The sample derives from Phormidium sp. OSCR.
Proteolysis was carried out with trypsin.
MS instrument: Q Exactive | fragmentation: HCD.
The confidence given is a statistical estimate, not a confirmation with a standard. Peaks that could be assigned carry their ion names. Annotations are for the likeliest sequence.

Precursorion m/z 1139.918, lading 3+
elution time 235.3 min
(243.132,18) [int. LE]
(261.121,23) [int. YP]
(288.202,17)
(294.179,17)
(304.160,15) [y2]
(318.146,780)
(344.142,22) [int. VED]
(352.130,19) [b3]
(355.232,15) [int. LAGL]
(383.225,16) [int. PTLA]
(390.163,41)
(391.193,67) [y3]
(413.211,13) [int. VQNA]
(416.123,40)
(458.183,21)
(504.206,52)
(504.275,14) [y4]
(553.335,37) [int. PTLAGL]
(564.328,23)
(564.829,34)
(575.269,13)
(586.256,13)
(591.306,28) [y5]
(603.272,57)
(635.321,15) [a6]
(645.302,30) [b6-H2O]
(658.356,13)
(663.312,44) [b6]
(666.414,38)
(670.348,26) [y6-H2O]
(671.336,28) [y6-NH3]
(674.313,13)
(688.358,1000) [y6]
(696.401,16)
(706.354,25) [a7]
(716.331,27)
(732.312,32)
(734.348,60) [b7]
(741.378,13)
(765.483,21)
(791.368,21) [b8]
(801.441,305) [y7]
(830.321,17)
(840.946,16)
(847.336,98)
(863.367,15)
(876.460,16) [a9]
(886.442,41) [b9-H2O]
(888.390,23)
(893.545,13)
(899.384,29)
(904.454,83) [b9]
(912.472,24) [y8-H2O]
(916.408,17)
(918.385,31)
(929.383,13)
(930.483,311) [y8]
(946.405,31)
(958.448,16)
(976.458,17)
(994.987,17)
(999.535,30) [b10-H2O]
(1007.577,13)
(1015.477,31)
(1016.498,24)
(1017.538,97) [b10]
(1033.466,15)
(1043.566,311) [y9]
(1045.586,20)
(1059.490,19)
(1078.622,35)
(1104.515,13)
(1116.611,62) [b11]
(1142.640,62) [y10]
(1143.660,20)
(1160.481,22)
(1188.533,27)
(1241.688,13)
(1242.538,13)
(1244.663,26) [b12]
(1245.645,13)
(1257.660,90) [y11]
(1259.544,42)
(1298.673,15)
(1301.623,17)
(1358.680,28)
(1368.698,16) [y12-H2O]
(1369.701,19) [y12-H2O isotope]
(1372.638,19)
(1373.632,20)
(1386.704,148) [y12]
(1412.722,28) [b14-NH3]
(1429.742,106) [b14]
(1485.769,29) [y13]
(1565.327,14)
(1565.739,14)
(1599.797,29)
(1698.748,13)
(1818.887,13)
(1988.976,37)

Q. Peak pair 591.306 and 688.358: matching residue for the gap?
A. Difference 97.052, in line with proline (P) (residue mass 97.053).

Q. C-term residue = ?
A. The residue is arginine (R).

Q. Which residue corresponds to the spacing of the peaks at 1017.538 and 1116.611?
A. The peaks are 99.073 apart, matching valine (V) with residue mass 99.068.

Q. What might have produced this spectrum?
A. GMYPTLAGLIVQNAPYDKVEDVLEIPSLSER
Certainty: fairly confident

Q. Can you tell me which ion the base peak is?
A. m/z 688.358, ion y6, the last 6 residues (PSLSER), charge 1+.

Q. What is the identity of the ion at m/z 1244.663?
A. At m/z 1244.663: b12, corresponding to the first 12 residues (GMYPTLAGLIVQ), charge 1+.